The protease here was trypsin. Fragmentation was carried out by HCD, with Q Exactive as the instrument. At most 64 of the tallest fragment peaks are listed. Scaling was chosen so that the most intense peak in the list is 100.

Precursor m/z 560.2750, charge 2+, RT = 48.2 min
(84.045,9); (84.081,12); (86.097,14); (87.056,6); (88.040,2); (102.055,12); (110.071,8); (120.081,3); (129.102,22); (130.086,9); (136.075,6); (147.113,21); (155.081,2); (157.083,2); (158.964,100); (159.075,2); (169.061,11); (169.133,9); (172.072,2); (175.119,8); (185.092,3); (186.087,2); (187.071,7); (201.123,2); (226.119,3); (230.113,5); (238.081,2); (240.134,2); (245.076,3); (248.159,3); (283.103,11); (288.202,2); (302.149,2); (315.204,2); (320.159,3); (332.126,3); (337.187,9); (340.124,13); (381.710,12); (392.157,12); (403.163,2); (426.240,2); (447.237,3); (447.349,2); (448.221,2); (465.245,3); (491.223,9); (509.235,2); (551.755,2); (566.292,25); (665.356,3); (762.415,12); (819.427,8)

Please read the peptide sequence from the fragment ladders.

Precursor at m/z 560.2750 and 2+, hence neutral mass 1118.535 Da.

Take water plus a proton (19.018) as the start and read the y series from the C-terminus:
y1 147.113: +128.095 = K
y2 337.187: +190.074 = W(+3.99)
y3 465.245: +128.058 = Q
y4 566.292: +101.047 = T
y5 665.356: +99.064 = V
y6 762.415: +97.059 = P
y7 819.427: +57.012 = G
Gap from the last y ion to MH+: 300.12 = perhaps H + Y, or N + W (order unknown)

The steps fix [gap 300.12]GPVTQW(kyn)K, where a mass stands for residues that they leave open.

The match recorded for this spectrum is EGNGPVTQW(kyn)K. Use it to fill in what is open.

300.12: EGN, 300.107 by calculation
Whole peptide: calculated 1118.536 Da, measured 1118.535.

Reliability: highly likely
Explained peaks: 147.113 y1+; 337.187 y2+; 465.245 y3+; 566.292 y4+; 665.356 y5+; 762.415 y6+; 381.710 y6++; 819.427 y7+; 187.071 b2+; 129.102 y1-H2O+; 130.086 y1-NH3+; 320.159 y2-NH3+; 447.237 y3-H2O+; 448.221 y3-NH3+; 169.061 b2-H2O+; 283.103 b3-H2O+; 340.124 b4-H2O+; 102.055 a1+; 159.075 a2+; 84.045 immonium E-H2O; 84.081 immonium K-NH3; 87.056 immonium N